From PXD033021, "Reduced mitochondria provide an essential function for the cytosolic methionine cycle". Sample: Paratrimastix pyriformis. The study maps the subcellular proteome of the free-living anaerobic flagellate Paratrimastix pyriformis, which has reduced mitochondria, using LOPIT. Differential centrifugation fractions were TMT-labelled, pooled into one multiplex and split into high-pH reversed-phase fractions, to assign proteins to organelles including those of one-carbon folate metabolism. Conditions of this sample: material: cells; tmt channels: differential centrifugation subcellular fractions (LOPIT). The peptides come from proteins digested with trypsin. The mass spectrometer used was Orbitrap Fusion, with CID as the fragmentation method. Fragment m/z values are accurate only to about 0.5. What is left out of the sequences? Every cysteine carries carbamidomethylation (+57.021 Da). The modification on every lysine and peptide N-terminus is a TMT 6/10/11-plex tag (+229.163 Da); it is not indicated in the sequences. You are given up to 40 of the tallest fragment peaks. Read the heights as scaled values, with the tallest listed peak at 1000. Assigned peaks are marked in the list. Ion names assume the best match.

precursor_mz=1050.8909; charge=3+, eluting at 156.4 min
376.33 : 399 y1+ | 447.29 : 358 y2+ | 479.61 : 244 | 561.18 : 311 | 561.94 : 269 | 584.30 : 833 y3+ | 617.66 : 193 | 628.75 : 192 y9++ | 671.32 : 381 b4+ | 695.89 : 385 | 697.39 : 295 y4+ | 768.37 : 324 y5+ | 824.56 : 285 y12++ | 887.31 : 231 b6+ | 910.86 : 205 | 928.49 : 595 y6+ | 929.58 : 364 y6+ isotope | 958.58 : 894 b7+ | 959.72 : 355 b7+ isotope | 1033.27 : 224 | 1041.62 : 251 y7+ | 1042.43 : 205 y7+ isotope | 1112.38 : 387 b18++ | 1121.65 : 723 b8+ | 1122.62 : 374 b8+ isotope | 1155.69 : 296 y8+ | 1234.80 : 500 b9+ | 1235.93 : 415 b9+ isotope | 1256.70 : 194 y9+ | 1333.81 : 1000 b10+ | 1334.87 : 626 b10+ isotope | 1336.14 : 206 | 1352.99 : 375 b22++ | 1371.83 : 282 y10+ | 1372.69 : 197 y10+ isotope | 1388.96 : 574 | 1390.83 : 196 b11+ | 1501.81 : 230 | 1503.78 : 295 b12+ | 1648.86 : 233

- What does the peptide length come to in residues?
  Its length is 24 residues.

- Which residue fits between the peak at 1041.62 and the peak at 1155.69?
  The gap equals 114.07 and corresponds to asparagine (N), which has a residue mass of 114.04.

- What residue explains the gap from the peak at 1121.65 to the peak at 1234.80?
  The peaks are 113.15 apart, matching leucine or isoleucine (L/I) with residue mass 113.08.

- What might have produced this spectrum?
  LQEASEAYLVGLFEDTNLCAIHAK [near certain]

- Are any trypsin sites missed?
  No.

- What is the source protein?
  Histone H3 (PAPYR_2629, A0ABQ8URU0), residues 124 to 147 (not unique: other genes encoding it, 2).

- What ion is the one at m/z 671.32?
  The annotation at m/z 671.32 is b4+, which stands for the first 4 residues (LQEA), charge 1+.

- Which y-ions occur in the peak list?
  y1, y2, y3, y4, y5, y6, y7, y8, y9, y10 and y12.